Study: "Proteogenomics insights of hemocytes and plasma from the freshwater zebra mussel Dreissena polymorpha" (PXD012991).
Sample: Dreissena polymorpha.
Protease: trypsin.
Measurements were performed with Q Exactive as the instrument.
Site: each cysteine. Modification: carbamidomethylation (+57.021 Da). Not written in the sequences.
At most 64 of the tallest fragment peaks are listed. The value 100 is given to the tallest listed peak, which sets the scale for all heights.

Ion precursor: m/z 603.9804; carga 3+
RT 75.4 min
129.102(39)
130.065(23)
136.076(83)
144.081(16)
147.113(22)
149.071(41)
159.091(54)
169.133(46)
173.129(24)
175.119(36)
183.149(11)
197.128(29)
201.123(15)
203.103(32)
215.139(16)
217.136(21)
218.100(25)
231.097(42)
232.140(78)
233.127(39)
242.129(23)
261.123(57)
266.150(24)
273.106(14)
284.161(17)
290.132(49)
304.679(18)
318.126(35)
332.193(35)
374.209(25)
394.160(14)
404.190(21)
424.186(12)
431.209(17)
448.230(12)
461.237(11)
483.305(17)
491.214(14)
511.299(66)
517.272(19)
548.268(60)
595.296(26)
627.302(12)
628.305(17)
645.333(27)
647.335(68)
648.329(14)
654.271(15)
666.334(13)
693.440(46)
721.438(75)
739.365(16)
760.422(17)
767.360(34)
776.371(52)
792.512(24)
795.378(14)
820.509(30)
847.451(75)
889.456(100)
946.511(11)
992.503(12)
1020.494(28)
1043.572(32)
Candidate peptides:
  TEYPYLPVSIVSEGQK - 99%
Modifications: none
Elemental formula: C83H128N18O27
Error: -0.1 ppm
Share of listed intensity explained: 35%
Cleavages seen: 13 of 15
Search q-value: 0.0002
Protein's organism: Dreissena polymorpha
Stretches of unproven order: T1-E2, G14-Q15
Marked peaks: 147.113: y1, 332.193: y3, 461.237: y4, 548.268: y5, 647.335: y6, 760.422: y7, 847.451: y8, 946.511: y9, 1043.572: y10, 231.097: b2, 394.160: b3, 491.214: b4, 654.271: b5, 767.360: b6, 129.102: y1-H2O, 203.103: a2, 739.365: a6, 266.150: int PVS-H2O, 284.161: int PVS, 374.209: int PYL, 424.186: int YPY, 136.076: Imm-Y